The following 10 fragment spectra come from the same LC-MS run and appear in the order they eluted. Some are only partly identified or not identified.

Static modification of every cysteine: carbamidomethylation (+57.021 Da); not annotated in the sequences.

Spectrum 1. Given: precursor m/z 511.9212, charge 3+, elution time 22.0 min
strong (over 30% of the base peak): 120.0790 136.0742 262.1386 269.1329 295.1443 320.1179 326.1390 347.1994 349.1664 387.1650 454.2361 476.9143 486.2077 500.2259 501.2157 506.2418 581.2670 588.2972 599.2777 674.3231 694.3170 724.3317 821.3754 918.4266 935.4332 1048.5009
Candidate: KGPNGYGFNLHSDK
Confidence: 95%
Lower-ranked matches: none
Peaks accounted for:
* 454.2361 = b5
* 599.2777 = b6-H2O
* 136.0742 = immonium Y
* 674.3231 = b7
* 821.3754 = b8
* 120.0790 = immonium F
* 349.1664 = y3
* 506.2418 = prec-NH3³⁺
* 918.4266 = b9-NH3
* 694.3170 = b13²⁺
* 935.4332 = b9
* 1048.5009 = b10
* 262.1386 = y2

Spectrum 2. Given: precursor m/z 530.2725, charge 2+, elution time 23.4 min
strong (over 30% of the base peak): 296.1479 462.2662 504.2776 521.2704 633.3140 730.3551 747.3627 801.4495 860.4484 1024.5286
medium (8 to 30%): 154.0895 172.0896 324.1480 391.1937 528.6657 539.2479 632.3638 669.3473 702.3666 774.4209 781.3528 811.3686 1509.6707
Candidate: QALNEIESR
Confidence: 99%
Lower-ranked matches: none
Peaks accounted for:
* 521.2704 = prec-H2O²⁺
* 504.2776 = y4
* 747.3627 = y6
* 860.4484 = y7
* 633.3140 = y5
* 539.2479 = b5-NH3
* 391.1937 = y3

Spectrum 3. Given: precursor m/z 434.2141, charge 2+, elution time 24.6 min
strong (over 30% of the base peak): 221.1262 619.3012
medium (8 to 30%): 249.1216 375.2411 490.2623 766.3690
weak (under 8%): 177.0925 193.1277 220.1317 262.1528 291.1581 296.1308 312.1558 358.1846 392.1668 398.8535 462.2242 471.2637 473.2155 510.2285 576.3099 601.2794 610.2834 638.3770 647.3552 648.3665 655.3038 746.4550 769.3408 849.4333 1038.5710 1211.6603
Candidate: TFEDISR
Confidence: 99%
Lower-ranked matches: none
Peaks accounted for:
* 619.3012 = y5
* 221.1262 = a2
* 490.2623 = y4
* 249.1216 = b2
* 375.2411 = y3
* 766.3690 = y6
* 262.1528 = y2

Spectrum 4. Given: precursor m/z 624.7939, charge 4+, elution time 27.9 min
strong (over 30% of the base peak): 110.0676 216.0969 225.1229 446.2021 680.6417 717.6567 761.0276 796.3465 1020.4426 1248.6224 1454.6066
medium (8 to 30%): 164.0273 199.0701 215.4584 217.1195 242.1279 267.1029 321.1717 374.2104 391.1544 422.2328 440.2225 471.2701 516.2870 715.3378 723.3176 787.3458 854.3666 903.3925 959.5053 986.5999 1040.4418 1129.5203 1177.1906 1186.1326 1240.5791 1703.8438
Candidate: SQLQSFTIHEDAVEGDHSGHSSK
Confidence: 90%
Lower-ranked matches: none
Peaks accounted for:
* 216.0969 = b2
* 761.0276 = y21³⁺
* 796.3465 = y15²⁺
* 1020.4426 = y19²⁺
* 680.6417 = y19³⁺
* 1454.6066 = y14
* 903.3925 = y17²⁺
* 723.3176 = y20³⁺
* 854.3666 = y8
* 321.1717 = y3
* 787.3458 = y15-H2O²⁺
* 199.0701 = b2-NH3
* 440.2225 = b4-NH3
* 1040.4418 = y10
* 217.1195 = y2-NH3

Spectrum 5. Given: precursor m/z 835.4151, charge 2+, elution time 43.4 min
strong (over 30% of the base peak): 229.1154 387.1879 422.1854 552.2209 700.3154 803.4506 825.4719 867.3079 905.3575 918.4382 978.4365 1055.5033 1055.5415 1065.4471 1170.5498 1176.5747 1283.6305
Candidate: SVEALDHDGVVEMIR
Confidence: 90%
Lower-ranked matches: none
Peaks accounted for:
* 1170.5498 = y10
* 387.1879 = b4
* 803.4506 = y7
* 1283.6305 = y11
* 1055.5415 = y9

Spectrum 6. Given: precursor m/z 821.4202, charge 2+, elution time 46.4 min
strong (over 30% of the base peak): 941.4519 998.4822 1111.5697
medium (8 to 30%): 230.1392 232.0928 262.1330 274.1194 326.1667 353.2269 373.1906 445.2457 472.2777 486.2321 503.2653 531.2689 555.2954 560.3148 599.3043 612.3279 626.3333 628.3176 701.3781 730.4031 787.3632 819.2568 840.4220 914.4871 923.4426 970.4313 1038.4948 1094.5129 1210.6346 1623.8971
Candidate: ASLCVLGPGDEAPLDK
Confidence: 90%
Lower-ranked matches: none
Peaks accounted for:
* 998.4822 = y10
* 941.4519 = y9
* 1111.5697 = y11
* 1210.6346 = y12
* 472.2777 = y4
* 626.3333 = b6-H2O
* 373.1906 = internal LCV
* 531.2689 = b5
* 503.2653 = a5
* 701.3781 = b7
* 923.4426 = y9-H2O

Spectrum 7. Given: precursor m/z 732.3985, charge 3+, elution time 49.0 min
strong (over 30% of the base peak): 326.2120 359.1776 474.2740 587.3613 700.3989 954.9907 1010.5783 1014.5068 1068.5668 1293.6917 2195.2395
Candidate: ATEGKWEVLIGSSHILTPTR
Confidence: 60%
Lower-ranked matches: none
Peaks accounted for:
* 1068.5668 = y10
* 587.3613 = y5
* 474.2740 = y4
* 1014.5068 = b9

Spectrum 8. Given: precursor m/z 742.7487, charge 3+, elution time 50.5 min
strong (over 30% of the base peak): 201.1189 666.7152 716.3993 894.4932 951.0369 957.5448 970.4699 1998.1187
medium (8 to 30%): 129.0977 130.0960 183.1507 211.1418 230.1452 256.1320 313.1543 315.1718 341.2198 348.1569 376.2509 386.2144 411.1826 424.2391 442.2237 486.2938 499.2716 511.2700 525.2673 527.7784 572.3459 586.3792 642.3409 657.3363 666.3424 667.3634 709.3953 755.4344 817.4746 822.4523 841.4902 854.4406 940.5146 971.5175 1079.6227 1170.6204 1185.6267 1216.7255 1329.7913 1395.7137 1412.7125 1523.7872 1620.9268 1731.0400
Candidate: EVPIGSWQLHYVTLQVTKK
Confidence: 90%
Lower-ranked matches: none
Peaks accounted for:
* 666.7152 = y17³⁺
* 1998.1187 = y17
* 951.0369 = y16²⁺
* 894.4932 = y15²⁺
* 1329.7913 = y11
* 341.2198 = internal LQV

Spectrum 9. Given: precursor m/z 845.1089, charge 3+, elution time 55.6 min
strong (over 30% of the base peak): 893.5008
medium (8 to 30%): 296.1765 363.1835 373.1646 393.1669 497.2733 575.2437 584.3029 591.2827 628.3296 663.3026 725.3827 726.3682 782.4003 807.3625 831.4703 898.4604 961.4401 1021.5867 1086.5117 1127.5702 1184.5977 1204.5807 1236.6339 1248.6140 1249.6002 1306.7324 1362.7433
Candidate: NLLSSPNPEGINIYQPAPPTGPTR
Confidence: 90%
Lower-ranked matches: none
Peaks accounted for:
* 893.5008 = y9
* 1184.5977 = y11
* 1236.6339 = b12
* 584.3029 = y11-NH3²⁺
* 497.2733 = b5-H2O
* 628.3296 = y6
* 725.3827 = y7
* 726.3682 = b7
* 782.4003 = y15-H2O²⁺

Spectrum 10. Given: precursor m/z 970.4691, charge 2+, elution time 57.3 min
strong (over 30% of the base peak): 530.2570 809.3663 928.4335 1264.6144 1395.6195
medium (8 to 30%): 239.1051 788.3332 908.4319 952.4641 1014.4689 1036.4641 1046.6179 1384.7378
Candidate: TTLASAMDIQVPYNMER
Confidence: 90%
Lower-ranked matches: none
Peaks accounted for:
* 809.3663 = y6
* 1264.6144 = y10
* 1395.6195 = y11
* 908.4319 = y7

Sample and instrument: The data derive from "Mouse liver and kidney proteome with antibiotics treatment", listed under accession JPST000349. This one is from Mus musculus. The study asks how dysbiosis (altered gut flora, for example after antibiotic treatment) changes protein levels in mouse liver and kidney, focusing on drug-metabolizing enzymes and transporters relevant to pharmacokinetics. Liver and kidney membrane fractions (crude and plasma membrane), digested and analysed on a TripleTOF 5600 in information-dependent acquisition mode. Digestion enzyme: trypsin. Acquisition was done on TripleTOF 5600.